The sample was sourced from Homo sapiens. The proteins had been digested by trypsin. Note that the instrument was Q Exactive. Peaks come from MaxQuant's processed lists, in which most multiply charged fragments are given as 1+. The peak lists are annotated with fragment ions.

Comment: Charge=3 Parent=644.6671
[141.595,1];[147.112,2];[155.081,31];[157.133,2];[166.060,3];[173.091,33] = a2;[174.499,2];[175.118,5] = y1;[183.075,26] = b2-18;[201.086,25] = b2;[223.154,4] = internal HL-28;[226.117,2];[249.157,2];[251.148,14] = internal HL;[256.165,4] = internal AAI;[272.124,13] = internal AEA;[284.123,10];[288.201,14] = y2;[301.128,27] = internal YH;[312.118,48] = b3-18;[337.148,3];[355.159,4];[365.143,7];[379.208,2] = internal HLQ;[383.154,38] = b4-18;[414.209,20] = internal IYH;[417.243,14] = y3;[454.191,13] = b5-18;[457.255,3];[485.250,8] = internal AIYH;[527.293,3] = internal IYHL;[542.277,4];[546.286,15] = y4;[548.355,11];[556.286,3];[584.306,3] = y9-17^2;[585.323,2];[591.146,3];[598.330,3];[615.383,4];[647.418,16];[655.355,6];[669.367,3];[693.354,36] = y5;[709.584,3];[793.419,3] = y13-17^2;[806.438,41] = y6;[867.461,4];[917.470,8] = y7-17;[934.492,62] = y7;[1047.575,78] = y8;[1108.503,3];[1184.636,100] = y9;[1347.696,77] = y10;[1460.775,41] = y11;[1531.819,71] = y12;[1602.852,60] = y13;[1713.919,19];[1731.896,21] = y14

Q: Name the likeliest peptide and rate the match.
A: EAEAAIYHLQLFEELR, 0.99